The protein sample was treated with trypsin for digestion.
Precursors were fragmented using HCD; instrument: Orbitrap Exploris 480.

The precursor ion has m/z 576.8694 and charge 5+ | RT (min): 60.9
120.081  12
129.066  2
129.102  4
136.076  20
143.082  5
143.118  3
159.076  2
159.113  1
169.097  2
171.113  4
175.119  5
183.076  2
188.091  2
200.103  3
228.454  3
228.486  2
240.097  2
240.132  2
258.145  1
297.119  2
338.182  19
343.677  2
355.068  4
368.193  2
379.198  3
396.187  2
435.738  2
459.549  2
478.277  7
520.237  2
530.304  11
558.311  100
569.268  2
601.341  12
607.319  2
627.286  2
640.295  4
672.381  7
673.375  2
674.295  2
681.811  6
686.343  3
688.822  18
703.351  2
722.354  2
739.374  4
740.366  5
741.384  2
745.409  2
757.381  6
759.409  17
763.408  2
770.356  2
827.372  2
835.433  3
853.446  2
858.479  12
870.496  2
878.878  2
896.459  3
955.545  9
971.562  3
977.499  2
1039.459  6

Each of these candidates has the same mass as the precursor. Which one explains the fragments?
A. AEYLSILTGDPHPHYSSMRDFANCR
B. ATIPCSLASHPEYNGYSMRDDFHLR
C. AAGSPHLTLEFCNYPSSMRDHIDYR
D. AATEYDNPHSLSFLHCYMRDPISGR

(C)
Counting the matched b and y ions gives 1 for A, 3 for B, 13 for C and 2 for D.

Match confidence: 0.99
Ions assigned: 175.12 = y1; 338.18 = y2; 703.35 = y5; 640.30 = y10++; 688.82 = y11++; 459.55 = y11+++; 770.36 = y12++; 827.37 = y13++; 878.88 = y14++; 143.08 = b2; 200.10 = b3; 368.19 = b8++; 977.50 = b10; 674.30 = PSSMRD internal; 120.08 = F immonium; 136.08 = Y immonium
Likely also present: VASVSQNAIVSAAGNIAR, 3+, precursor 576.65. Ions: 171.11 = b2; 258.15 = b3; 530.30 = y5; 601.34 = y6; 672.38 = y7; 686.34 = b7; 757.38 = b8; 759.41 = y8; 858.48 = y9; 971.56 = y10